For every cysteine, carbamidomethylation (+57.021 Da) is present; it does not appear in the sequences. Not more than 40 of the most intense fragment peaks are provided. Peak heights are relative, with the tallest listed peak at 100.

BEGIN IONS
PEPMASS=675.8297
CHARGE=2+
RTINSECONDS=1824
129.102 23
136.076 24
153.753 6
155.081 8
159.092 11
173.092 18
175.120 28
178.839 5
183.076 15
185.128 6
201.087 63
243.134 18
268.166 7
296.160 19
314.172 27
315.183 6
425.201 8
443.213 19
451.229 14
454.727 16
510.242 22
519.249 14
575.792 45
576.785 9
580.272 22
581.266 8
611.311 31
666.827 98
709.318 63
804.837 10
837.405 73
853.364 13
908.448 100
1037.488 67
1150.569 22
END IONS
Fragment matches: 175.120: y1 +R; 451.229: y3 +FE; 580.272: y4 +E; 709.318: y5 +E; 837.405: y6 +K; 908.448: y7 +A; 454.727: y7^2+; 1037.488: y8 +E; 519.249: y8^2+; 1150.569: y9 +L; 575.792: y9^2+; 611.311: y10^2+ +A; 201.087: b2 +EA; 314.172: b3 +L; 443.213: b4 +E; 510.242: y8-H2O^2+; 183.076: b2-H2O; 296.160: b3-H2O; 425.201: b4-H2O; 173.092: a2; 666.827: p-H2O^2+; 185.128: internal AL; 243.134: internal LE
Peptide call: EALEAKEEFER
Estimated confidence: 0.99
PTMs: none | Molecular formula: C58H91N15O22 | Calculated mass: 1349.6463 Da | Precursor error: -1.1 ppm | Share of listed intensity explained: 86% | Cleavages seen: 9 of 10 | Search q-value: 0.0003 | Protein's organism: Homo sapiens | Measured neutral mass: 1349.645 Da | Specificity: one end was not made by the enzyme | Order not shown by the fragments: F9-E10

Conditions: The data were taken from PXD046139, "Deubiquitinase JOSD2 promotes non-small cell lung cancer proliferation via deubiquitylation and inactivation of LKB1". The biological material was derived from Homo sapiens. Experimental condition: material: cell lysate affinity pull-down. Proteins were cut into peptides with trypsin. Peptides were fragmented with HCD and the spectra were recorded on Q Exactive Plus.